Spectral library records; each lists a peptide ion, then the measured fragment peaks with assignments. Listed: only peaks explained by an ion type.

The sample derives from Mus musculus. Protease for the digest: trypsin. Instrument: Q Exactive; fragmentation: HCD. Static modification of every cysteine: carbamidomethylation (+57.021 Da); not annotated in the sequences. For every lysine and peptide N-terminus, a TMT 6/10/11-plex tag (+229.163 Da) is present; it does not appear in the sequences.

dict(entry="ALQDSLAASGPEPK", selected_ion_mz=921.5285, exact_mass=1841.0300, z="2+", ions={230.170: (75, "intact tag"), 273.213: (15, "a(1)"), 301.208: (34, "b(1)"), 376.276: (17, "y(1)"), 386.297: (7, "a(2)"), 414.292: (19, "b(2)"), 455.318: (1, "y(2)-H2O"), 473.329: (100, "y(2)"), 514.356: (4, "a(3)"), 542.350: (11, "b(3)"), 584.360: (1, "y(3)-H2O"), 657.378: (37, "b(4)"), 699.424: (9, "y(4)"), 726.400: (4, "b(5)-H2O"), 744.408: (15, "b(5)"), 756.445: (11, "y(5)"), 825.469: (1, "y(6)-H2O"), 829.497: (7, "a(6)"), 839.485: (4, "b(6)-H2O"), 843.480: (10, "y(6)"), 857.494: (16, "b(6)"), 900.533: (1, "a(7)"), 912.512: (2, "precursor-H2O^2+"), 913.010: (3, "precursor-NH3^2+"), 914.516: (7, "y(7)"), 928.530: (20, "b(7)"), 985.556: (5, "y(8)"), 999.567: (10, "b(8)"), 1068.583: (2, "b(9)-H2O"), 1086.598: (4, "b(9)"), 1098.629: (1, "y(9)"), 1125.609: (3, "b(10)-H2O"), 1143.620: (1, "b(10)"), 1185.667: (3, "y(10)"), 1300.684: (1, "y(11)")})
Est. probability: 0.99

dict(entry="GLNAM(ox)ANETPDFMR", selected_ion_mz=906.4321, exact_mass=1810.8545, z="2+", ions={112.088: (5, "R-NH3 immonium"), 120.081: (10, "F immonium"), 158.092: (16, "y(1)-NH3"), 175.119: (56, "y(1)"), 186.087: (4, "NA internal"), 213.087: (27, "PD internal"), 230.170: (57, "intact tag"), 251.122: (12, "FM-CO internal"), 259.197: (14, "a(1)"), 279.117: (5, "FM internal"), 287.192: (49, "b(1)"), 289.133: (11, "y(2)-NH3"), 306.160: (8, "y(2)"), 314.135: (4, "TPD internal"), 360.156: (19, "PDF internal"), 372.281: (38, "a(2)"), 400.276: (28, "b(2)"), 436.202: (11, "y(3)-NH3"), 453.228: (100, "y(3)"), 486.324: (27, "a(3)"), 491.197: (5, "PDFM internal"), 514.320: (54, "b(3)"), 551.229: (5, "y(4)-NH3"), 557.361: (22, "a(4)"), 585.357: (41, "b(4)"), 648.281: (11, "y(5)-NH3"), 665.308: (21, "y(5)"), 668.393: (24, "b(5)-CH4SO"), 739.430: (16, "b(6)-CH4SO"), 749.330: (4, "y(6)-NH3"), 766.356: (16, "y(6)"), 874.435: (46, "precursor-CH4SO^2+"), 895.396: (4, "y(7)"), 982.516: (17, "b(8)-CH4SO"), 1080.477: (8, "y(9)"), 1083.564: (10, "b(9)-CH4SO"), 1163.517: (7, "y(10)-CH4SO"), 1234.553: (4, "y(11)-CH4SO"), 1295.647: (7, "b(11)-CH4SO")})
Est. probability: 0.99

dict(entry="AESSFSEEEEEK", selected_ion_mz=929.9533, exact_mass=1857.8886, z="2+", ions={230.170: (100, "intact tag"), 273.212: (33, "a(1)"), 301.208: (21, "b(1)"), 376.275: (42, "y(1)"), 402.256: (6, "a(2)"), 430.249: (26, "b(2)"), 505.318: (19, "y(2)"), 517.282: (15, "b(3)"), 586.305: (6, "b(4)-H2O"), 604.312: (16, "b(4)"), 634.360: (6, "y(3)"), 723.385: (4, "a(5)"), 751.380: (5, "b(5)"), 763.401: (13, "y(4)"), 838.414: (6, "b(6)"), 920.950: (6, "precursor-H2O^2+"), 1429.644: (4, "y(10)")})
Est. probability: 0.99